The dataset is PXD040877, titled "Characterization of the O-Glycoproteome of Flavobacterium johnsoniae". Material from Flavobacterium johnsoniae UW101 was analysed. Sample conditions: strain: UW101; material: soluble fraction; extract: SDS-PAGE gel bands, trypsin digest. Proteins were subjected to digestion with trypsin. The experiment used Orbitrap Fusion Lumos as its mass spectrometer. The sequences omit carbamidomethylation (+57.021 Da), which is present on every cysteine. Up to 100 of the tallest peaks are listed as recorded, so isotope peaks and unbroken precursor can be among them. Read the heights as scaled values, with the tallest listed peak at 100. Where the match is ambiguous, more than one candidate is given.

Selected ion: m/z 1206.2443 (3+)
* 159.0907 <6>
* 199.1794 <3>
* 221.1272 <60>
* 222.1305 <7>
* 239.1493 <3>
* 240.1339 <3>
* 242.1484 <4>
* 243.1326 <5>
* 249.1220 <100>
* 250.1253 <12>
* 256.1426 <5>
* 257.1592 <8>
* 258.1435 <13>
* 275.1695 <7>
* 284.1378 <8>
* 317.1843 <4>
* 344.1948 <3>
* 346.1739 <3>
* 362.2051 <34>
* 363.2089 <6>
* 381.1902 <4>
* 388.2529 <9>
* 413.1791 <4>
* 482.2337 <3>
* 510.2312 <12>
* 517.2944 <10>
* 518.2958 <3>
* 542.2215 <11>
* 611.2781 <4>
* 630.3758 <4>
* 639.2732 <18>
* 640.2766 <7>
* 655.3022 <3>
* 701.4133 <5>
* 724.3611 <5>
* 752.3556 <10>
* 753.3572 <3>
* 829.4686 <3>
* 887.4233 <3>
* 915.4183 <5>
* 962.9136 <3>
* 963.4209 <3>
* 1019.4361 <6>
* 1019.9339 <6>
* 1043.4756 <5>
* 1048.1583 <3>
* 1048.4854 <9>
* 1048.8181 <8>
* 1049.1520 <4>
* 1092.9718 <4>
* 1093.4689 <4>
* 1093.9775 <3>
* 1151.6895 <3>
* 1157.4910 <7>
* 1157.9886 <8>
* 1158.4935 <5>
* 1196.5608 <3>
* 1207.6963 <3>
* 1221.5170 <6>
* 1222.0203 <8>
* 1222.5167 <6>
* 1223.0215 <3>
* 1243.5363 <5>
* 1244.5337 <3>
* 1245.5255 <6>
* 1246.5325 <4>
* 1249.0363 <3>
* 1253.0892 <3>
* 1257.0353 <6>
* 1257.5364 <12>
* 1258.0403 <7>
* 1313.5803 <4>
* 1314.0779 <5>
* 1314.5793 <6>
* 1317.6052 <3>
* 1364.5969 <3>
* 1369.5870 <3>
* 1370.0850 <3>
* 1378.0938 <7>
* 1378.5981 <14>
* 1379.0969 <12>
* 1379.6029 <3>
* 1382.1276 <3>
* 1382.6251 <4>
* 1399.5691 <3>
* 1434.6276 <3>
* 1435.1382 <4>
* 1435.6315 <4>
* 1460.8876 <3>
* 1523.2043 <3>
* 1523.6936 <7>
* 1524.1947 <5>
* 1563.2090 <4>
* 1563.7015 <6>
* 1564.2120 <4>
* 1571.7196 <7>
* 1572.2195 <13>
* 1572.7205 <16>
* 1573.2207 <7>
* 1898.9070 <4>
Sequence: TFILPPWEEIYQSDTERYENFEQALEIQK (confidence 90%)
Chemical formula: C166H242N38O53; Calculated monoisotopic mass: 3615.7409 Da; Intensity explained: 62%; Bond coverage: 10 of 28; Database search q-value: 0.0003; From protein: ATPase-like protein (Fjoh_0136, A5FNQ3); Position in protein: 124-152; Species: Flavobacterium johnsoniae; Order taken from the database: T1-F2, P6-E22, Q28-K29
Explained peaks: 275.1695: y2, 388.2529: y3, 517.2944: y4, 630.3758: y5, 701.4133: y6, 829.4686: y7, 1523.2043: y24(2+), 1571.7196: y25(2+), 249.1220: b2, 362.2051: b3, 257.1592: y2-H2O, 258.1435: y2-NH3, 1563.2090: y25-NH3(2+), 344.1948: b3-H2O, 221.1272: a2, 242.1484: IQ internal, 243.1326: EI internal, 256.1426: PW-CO internal, 284.1378: PW internal, 381.1902: PPW internal, 413.1791: PWE internal, 510.2312: PPWE internal, 542.2215: PWEE internal, 639.2732: PPWEE internal, 655.3022: PWEEI internal, 752.3556: PPWEEI internal, 159.0907: immonium W, 222.1305: a2 M+1, 250.1253: b2 M+1, 363.2089: b3 M+1, 518.2958: y4 M+1, 640.2766: PPWEE internal M+1, 753.3572: PPWEEI internal M+1, 1523.6936: y24(2+) M+1, 1524.1947: y24(2+) M+2, 1563.7015: y25-NH3(2+) M+1, 1564.2120: y25-NH3(2+) M+2, 1572.2195: y25(2+) M+1, 1572.7205: y25(2+) M+2, 1573.2207: y25(2+) M+3